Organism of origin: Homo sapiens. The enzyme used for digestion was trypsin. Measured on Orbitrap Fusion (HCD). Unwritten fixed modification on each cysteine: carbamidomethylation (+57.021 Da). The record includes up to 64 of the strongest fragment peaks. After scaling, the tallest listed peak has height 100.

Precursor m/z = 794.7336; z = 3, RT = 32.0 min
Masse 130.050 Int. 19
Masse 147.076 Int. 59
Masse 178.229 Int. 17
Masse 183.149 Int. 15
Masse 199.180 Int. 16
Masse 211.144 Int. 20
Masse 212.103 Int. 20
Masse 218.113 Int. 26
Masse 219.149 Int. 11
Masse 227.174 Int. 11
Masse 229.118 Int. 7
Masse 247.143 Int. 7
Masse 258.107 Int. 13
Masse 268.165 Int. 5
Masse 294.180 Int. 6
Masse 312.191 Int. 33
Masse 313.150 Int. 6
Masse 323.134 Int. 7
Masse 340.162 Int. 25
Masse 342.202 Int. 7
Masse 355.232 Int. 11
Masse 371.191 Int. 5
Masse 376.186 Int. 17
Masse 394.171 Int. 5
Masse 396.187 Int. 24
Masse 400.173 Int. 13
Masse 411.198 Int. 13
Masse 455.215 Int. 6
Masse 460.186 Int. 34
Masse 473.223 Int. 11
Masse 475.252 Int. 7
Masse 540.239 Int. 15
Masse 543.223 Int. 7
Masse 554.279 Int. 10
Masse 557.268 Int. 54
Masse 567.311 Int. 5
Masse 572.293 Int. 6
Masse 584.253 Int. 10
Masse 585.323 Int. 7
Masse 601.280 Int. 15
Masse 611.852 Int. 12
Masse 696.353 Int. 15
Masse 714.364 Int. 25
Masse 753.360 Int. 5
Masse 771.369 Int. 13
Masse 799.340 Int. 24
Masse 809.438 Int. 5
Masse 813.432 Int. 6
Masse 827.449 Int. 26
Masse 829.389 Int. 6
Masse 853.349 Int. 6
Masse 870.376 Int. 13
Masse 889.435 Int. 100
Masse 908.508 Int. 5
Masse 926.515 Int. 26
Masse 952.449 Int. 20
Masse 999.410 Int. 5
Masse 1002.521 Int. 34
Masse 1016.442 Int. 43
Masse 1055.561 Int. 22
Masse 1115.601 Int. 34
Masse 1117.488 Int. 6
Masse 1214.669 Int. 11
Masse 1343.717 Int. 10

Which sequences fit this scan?
LLQETELVEPLTPSGAM[+15.9949]PNQAQ
Chance of being right: 98%

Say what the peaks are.
130.050 -> y1-NH3, 147.076 -> y1, 199.180 -> a2, 218.113 -> y2, 227.174 -> b2, 294.180 -> int. PLT-H2O, 312.191 -> int. PLT, 313.150 -> int. PSGA, 340.162 -> int. PNQ, 342.202 -> int. ELV, 355.232 -> b3, 371.191 -> int. LQE, 411.198 -> int. PNQA, 460.186 -> int. PSGAM[+15.9949], 473.223 -> int. ETEL, 540.239 -> y5-NH3, 557.268 -> y5, 567.311 -> b5-H2O, 585.323 -> b5, 696.353 -> b6-H2O, 714.364 -> b6, 809.438 -> b7-H2O, 827.449 -> b7, 908.508 -> b8-H2O, 926.515 -> b8, 952.449 -> y10-CH4SO, 999.410 -> y10-NH3, 1016.442 -> y10, 1055.561 -> b9, 1117.488 -> y11

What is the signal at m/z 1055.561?
The peak at m/z 1055.561 is assigned to b9, which represents the first 9 residues (LLQETELVE), charge 1+.

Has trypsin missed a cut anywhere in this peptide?
None present.

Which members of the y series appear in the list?
y1, y2, y5, y10 and y11.